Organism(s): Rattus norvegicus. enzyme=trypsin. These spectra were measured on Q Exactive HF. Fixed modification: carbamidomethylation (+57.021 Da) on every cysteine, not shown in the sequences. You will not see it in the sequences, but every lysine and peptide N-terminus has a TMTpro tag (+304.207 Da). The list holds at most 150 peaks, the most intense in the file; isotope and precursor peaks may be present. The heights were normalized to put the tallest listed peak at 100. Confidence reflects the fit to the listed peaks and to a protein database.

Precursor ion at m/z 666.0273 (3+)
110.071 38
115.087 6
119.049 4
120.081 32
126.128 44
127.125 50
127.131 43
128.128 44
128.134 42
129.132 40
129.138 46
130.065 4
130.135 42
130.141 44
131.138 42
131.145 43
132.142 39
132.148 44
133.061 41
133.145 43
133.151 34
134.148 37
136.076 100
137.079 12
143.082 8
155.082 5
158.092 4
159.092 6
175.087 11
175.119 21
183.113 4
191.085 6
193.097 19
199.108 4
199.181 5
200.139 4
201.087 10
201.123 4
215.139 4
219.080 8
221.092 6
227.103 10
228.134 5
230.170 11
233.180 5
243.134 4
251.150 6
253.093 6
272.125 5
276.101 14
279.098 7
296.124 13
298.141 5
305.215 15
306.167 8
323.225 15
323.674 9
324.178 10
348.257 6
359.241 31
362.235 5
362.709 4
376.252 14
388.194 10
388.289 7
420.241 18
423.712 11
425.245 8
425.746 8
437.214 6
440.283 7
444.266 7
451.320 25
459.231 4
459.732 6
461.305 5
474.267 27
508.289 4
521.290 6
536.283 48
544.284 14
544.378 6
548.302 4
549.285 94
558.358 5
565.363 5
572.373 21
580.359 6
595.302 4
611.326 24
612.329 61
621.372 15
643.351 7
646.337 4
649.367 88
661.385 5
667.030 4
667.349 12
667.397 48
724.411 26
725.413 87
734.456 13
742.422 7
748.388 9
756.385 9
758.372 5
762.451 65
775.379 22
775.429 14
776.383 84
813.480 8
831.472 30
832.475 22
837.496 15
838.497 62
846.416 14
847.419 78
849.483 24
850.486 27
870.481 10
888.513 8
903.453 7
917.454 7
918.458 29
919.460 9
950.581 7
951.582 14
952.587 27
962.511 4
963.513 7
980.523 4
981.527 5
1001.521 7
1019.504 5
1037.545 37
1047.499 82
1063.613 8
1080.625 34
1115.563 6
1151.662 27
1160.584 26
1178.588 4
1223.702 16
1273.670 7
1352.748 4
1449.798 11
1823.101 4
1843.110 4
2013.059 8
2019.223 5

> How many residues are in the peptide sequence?
15 residues in total.

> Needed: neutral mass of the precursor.
Result 1995.060 Da; calc: (m/z − 1.00728) × 3.

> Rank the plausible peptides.
DEPEAAELILHDALR, very high, 99%

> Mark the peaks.
b2 549.29 | reporter ion 127.13 | reporter ion 129.14 | reporter ion 130.14 | reporter ion 132.15 | reporter ion 126.13 | reporter ion 128.13 | reporter ion 131.15 | reporter ion 127.13 | reporter ion 133.15 | reporter ion 131.14 | reporter ion 128.13 | reporter ion 130.14 | reporter ion 129.13 | reporter ion 132.14 | H immonium 110.07 | reporter ion 134.15 | reporter ion 133.15 | y3 359.24 | y4 474.27 | y6 724.41 | y5 611.33 | b4 775.38 | y1 175.12 | b1 420.24 | intact tag 305.22 | y7 837.50 | b5 846.42 | y5(2+) 306.17 | y8 950.58 | b6 917.45 | a2 521.29 | y1-NH3 158.09 | y6(2+) 362.71 | b3 646.34

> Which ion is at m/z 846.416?
The peak at m/z 846.416 comes from b5, that is, the first 5 residues (DEPEA), charge 1+.